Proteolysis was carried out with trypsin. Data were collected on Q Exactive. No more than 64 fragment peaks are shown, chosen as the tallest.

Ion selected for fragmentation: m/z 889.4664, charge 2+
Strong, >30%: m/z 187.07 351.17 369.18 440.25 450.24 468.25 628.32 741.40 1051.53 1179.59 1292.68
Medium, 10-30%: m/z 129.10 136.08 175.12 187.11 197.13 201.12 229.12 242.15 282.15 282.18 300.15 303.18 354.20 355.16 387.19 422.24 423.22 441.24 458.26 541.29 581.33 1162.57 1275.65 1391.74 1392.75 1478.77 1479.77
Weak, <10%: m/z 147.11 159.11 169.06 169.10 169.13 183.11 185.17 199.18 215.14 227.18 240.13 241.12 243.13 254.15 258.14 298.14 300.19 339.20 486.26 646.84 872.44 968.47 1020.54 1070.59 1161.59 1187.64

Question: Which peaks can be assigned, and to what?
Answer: y1 (175.12); y3 (303.18); y5 (541.29); y6 (628.32); y7 (741.40); y9 (1051.53); y10 (1179.59); y11 (1292.68); y11²⁺ (646.84); y12 (1391.74); y13 (1478.77); b2 (187.07); b3 (300.15); b4 (387.19); b5 (486.26); y10-NH3 (1162.57); y11-NH3 (1275.65); b2-H2O (169.06); b4-H2O (369.18); b5-H2O (468.25); b6-H2O (581.33); b8-H2O (872.44); a5 (458.26); int SV-CO (159.11); int SV-H2O (169.10); int LS-H2O (183.11); int SV (187.11); int LS (201.12); int GLS-H2O (240.13); int LQ (242.15); int GLS (258.14); int LSV (300.19); imm(Y) (136.08); y12+i (1392.75); y13+i (1479.77)

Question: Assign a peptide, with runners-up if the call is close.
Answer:
* EGLSVLQYFISTHGAR, very high

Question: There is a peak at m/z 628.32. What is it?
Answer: mz=628.32; ion=y6; description=the last 6 residues (STHGAR), charge 1+

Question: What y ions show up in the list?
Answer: y1, y3, y5, y6, y7, y9, y10, y11, y12 and y13.